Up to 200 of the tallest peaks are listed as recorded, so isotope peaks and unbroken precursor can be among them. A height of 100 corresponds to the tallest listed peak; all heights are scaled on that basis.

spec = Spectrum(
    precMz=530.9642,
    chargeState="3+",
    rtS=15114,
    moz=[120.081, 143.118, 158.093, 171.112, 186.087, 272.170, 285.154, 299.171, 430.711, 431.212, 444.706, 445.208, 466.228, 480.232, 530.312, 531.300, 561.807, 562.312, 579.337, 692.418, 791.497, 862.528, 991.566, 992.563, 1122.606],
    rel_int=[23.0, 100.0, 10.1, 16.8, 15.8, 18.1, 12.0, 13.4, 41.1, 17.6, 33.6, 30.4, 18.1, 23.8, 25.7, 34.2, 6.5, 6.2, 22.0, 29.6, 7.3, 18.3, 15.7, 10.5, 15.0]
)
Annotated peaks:
272.170 → y2 +PR
579.337 → y5 +GHL
692.418 → y6 +L
862.528 → y8 +AV
991.566 → y9 +E
1122.606 → y10 +M
561.807 → y10²⁺
171.112 → b2 +GI
285.154 → b3 +N
158.093 → y1-NH3
143.118 → a2
186.087 → internal-NA
299.171 → internal-INA
445.208 → internal-ALME
562.312 → y10²⁺ 13C
992.563 → y9 13C
Best candidate: GINALMEAVLGHLPR
Estimated confidence: weak, 50%
Competing matches: GINALMEAVLGHIPR (weak, 50%)
These differ only by I and L, which have the same mass.
Measured neutral mass: 1589.871 Da

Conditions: Organism of origin: Pseudomonas putida KT2440. Experimental condition: strain: PaW85 (KT2440 isogenic); material: whole cells; genotype: wild type; medium: M9 glucose + casamino acids; time: mid-log phase. The digest was prepared with trypsin. Instrument = LTQ Orbitrap XL.